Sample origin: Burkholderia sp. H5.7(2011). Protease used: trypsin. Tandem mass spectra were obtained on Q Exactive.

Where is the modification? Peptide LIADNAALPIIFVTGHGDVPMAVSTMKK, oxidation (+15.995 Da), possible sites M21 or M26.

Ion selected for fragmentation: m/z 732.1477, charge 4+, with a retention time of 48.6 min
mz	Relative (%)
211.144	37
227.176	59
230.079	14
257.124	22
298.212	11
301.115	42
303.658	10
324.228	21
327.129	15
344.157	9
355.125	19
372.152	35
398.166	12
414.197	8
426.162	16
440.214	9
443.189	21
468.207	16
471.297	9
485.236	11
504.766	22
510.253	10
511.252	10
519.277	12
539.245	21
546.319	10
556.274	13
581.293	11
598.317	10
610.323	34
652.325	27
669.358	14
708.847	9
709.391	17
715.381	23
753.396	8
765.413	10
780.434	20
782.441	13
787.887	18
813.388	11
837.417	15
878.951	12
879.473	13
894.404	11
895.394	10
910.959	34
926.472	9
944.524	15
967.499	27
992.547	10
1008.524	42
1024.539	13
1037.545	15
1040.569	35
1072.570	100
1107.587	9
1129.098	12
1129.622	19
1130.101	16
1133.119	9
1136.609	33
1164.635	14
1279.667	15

ion(s): y5 at 610.323, y6 at 709.391 and y7 at 780.434 | fits: M26 | does not fit: M21. The modification resides on M26; written in full, LIADNAALPIIFVTGHGDVPMAVSTM(ox)KK.

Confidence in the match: 0.99
Peak annotations: int LP at 211.144, b2 at 227.176, int DN at 230.079, int NAA at 257.124, b3 at 298.212, int ADN at 301.115, int LPI at 324.228, int ADNA at 372.152, int IADN at 414.197, int PIIF at 471.297, y9²⁺ at 504.766, b5-NH3 at 510.253, b6-NH3 at 581.293, b6 at 598.317, y5 at 610.323, b7-NH3 at 652.325, b7 at 669.358, y13²⁺ at 708.847, y6 at 709.391, y20³⁺ at 715.381, b8-NH3 at 765.413, y7 at 780.434, b8 at 782.441, y15²⁺ at 787.887, y16²⁺ at 837.417, y17-CH4SO²⁺ at 878.951, y17²⁺ at 910.959, y9-CH4SO at 944.524, y18²⁺ at 967.499, y9 at 1008.524, y20-CH4SO²⁺ at 1040.569, y20²⁺ at 1072.570, y10 at 1107.587, y21²⁺ at 1129.098, y22²⁺ at 1164.635